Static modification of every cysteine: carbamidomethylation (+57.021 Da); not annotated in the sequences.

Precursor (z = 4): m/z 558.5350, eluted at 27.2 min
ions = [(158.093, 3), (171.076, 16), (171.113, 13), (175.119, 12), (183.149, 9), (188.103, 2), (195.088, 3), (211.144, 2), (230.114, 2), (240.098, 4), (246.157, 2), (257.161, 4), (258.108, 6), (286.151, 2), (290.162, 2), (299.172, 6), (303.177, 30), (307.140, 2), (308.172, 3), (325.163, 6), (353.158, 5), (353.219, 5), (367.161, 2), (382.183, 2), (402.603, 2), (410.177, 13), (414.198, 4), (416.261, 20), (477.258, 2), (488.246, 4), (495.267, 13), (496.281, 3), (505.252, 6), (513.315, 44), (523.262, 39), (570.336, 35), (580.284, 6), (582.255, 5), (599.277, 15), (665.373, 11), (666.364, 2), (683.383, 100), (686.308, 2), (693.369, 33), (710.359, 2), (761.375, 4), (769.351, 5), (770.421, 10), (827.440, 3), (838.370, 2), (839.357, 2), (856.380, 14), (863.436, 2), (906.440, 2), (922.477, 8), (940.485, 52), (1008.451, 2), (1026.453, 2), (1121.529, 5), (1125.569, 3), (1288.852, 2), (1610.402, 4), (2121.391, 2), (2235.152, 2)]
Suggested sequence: GISGAHGIP[Oxidation]GKDGQP[Oxidation]GSP[Oxidation]GPIGAR (moderate)
Ion assignments: 175.119: y1; 246.157: y2; 303.177: y3; 416.261: y4; 513.315: y5; 257.161: y5^2+; 570.336: y6; 683.383: y7; 770.421: y8; 827.440: y9; 940.485: y10; 1125.569: y12; 171.113: b2; 523.262: b6; 580.284: b7; 693.369: b8; 863.436: b10; 158.093: y1-NH3; 286.151: y3-NH3; 666.364: y7-NH3; 922.477: y10-H2O; 761.375: y16-NH3^2+; 505.252: b6-H2O; 495.267: a6; 665.373: a8; 171.076: int. P[Oxidation]G; 183.149: int. PI-CO; 195.088: int. HG; 211.144: int. PI; 240.098: int. P[Oxidation]GS-H2O; 258.108: int. P[Oxidation]GS; 299.172: int. P[Oxidation]GK; 308.172: int. HGI; 353.158: int. SGAH; 414.198: int. P[Oxidation]GKD; 599.277: int. P[Oxidation]GKDGQ

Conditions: Organism: Schistosoma mansoni. Conditions of this sample: material: esophageal fragment; time: adult, 45 days after mouse infection. Proteins were digested with trypsin.